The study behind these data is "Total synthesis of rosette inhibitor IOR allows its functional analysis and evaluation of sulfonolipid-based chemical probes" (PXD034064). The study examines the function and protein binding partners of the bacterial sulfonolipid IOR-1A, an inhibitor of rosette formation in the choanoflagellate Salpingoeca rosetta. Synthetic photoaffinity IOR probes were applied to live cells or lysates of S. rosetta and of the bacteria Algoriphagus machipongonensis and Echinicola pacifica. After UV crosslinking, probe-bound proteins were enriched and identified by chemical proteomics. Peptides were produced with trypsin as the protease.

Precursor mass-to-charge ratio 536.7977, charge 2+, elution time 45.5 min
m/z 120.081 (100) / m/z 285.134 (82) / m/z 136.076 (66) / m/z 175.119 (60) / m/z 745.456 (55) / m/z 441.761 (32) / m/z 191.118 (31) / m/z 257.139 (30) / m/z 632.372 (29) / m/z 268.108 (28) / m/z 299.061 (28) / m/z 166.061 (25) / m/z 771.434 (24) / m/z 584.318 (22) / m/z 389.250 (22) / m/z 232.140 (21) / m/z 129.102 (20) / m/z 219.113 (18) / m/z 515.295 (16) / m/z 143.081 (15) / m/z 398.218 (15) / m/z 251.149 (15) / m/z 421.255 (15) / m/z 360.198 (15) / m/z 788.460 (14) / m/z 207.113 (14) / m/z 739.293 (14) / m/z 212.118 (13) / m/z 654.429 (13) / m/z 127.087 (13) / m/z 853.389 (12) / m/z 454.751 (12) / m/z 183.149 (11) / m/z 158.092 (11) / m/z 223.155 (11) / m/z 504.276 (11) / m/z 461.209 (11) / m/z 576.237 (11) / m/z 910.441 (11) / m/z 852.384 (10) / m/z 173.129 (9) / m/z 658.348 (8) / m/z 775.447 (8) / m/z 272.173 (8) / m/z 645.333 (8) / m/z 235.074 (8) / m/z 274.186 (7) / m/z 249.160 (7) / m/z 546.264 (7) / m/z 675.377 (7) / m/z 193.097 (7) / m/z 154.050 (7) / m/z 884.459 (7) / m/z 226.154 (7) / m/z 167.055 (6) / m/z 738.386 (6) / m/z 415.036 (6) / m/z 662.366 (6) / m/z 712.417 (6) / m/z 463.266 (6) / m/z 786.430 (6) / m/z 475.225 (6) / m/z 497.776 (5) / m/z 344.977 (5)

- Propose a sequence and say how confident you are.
  FHLK(+43.01)DTLR, 90%

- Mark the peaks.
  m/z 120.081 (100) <Imm-F> / m/z 285.134 (82) <b2> / m/z 136.076 (66) <?> / m/z 175.119 (60) <y1> / m/z 745.456 (55) <?> / m/z 441.761 (32) <?> / m/z 191.118 (31) <?> / m/z 257.139 (30) <a2> / m/z 632.372 (29) <?> / m/z 268.108 (28) <?> / m/z 299.061 (28) <?> / m/z 166.061 (25) <?> / m/z 771.434 (24) <y6-NH3> / m/z 584.318 (22) <?> / m/z 389.250 (22) <y3> / m/z 232.140 (21) <?> / m/z 129.102 (20) <?> / m/z 219.113 (18) <?> / m/z 515.295 (16) <?> / m/z 143.081 (15) <?> / m/z 398.218 (15) <b3> / m/z 251.149 (15) <?> / m/z 421.255 (15) <?> / m/z 360.198 (15) <?> / m/z 788.460 (14) <y6> / m/z 207.113 (14) <?> / m/z 739.293 (14) <?> / m/z 212.118 (13) <?> / m/z 654.429 (13) <?> / m/z 127.087 (13) <?> / m/z 853.389 (12) <?> / m/z 454.751 (12) <y7-NH3++> / m/z 183.149 (11) <?> / m/z 158.092 (11) <y1-NH3> / m/z 223.155 (11) <?> / m/z 504.276 (11) <y4> / m/z 461.209 (11) <?> / m/z 576.237 (11) <?> / m/z 910.441 (11) <?> / m/z 852.384 (10) <?> / m/z 173.129 (9) <?> / m/z 658.348 (8) <y5-NH3> / m/z 775.447 (8) <?> / m/z 272.173 (8) <?> / m/z 645.333 (8) <?> / m/z 235.074 (8) <?> / m/z 274.186 (7) <?> / m/z 249.160 (7) <?> / m/z 546.264 (7) <?> / m/z 675.377 (7) <y5> / m/z 193.097 (7) <?> / m/z 154.050 (7) <?> / m/z 884.459 (7) <?> / m/z 226.154 (7) <?> / m/z 167.055 (6) <?> / m/z 738.386 (6) <?> / m/z 415.036 (6) <?> / m/z 662.366 (6) <?> / m/z 712.417 (6) <?> / m/z 463.266 (6) <y7++> / m/z 786.430 (6) <?> / m/z 475.225 (6) <?> / m/z 497.776 (5) <?> / m/z 344.977 (5) <?>

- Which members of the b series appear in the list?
  b2 and b3.